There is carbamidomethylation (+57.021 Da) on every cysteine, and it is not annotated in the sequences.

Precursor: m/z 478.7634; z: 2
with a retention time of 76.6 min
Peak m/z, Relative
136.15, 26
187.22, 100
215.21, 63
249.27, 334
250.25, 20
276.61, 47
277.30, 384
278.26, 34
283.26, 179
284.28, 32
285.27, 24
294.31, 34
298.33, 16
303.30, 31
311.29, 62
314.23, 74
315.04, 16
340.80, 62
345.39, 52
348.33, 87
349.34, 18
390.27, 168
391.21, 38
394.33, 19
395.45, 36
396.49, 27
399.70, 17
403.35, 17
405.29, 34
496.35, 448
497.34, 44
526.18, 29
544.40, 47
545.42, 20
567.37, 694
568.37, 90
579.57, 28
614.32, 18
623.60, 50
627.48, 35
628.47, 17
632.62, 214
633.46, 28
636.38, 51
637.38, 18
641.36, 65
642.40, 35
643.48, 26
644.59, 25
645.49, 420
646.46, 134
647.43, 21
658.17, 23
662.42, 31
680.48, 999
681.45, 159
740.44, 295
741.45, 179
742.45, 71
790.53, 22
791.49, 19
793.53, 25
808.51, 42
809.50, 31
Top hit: YLIAGYTR
Probability: 98%
PTMs: none
Calculated mass: 955.5127 Da
Precursor error: -0.5 ppm
Backbone bonds with an ion: 5 of 7
Protein match: Lon protease 2 (lon2, Q6MGP8)
Residues: 536-543
Neutral mass: 955.512 Da
Order taken from the database: G5-Y6, T7-R8
Annotated peaks:
mz,ion
496.35,y4
567.37,y5 +A
680.48,y6 +I
340.80,y6++
793.53,y7 +L
277.30,b2 +YL
390.27,b3 +I
681.45,b6 +AGY
662.42,y6-H2O
249.27,a2
391.21,b3 13C
497.34,y4 13C
568.37,y5 13C

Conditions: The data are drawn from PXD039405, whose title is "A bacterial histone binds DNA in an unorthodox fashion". Sample details: organism: Bdellovibrio bacteriovorus; material: cells; extract: sucrose gradient top fraction (soluble cytosolic proteins); method: LTQ Orbitrap Velos, CID, 120 min stepped gradient. The digesting enzyme was trypsin. Ions fragmented via CID. Fragment masses are of low resolution, good to about 0.5 m/z.